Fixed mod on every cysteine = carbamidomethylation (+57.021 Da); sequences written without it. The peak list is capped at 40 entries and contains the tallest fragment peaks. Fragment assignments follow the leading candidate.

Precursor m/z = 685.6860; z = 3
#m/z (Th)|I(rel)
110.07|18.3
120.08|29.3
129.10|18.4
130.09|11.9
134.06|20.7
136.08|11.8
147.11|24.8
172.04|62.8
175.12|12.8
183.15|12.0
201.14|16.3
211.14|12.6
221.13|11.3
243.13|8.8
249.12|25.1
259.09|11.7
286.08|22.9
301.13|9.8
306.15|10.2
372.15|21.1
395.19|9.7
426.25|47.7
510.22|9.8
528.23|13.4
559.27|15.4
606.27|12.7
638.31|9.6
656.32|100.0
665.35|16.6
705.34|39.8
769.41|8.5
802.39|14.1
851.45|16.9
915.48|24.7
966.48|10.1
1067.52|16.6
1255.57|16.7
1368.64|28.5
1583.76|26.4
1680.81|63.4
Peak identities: {"Imm-H": 110.07, "Imm-F": 120.08, "y1-H2O": 129.10, "y1-NH3": 130.09, "Imm-Y": 136.08, "y1": 147.11, "b2": 301.13, "int SFA": 306.15, "int PPAE": 395.19, "int PPAED": 510.22, "y5": 559.27, "b5": 606.27, "y6-H2O": 638.31, "y6": 656.32, "b6": 705.34, "y7": 769.41, "b7": 802.39, "b8": 915.48}
Potential peptides:
* YHSFAVPLIEEIPPAEDK (prob. 99%)
Calculated monoisotopic mass: 2054.0361 Da; Matched intensity: 43%; Cleavages seen: 9 of 17; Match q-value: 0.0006; Neutral mass: 2054.036 Da; Residues whose order the peaks leave open: Y1-H2, S3-A5, I9-E11, P14-D17

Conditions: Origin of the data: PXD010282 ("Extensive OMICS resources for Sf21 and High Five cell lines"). The study covers Spodoptera frugiperda and Trichoplusia ni. Recorded for this sample: strain: Sf21; material: cells; extract: tryptic peptides, high pH reversed-phase prefractionated; method: MaxQuant Andromeda peak list, HCD FTMS. The enzyme used for digestion was trypsin. Fragments with a clear isotope pattern were recalculated as singly charged ions.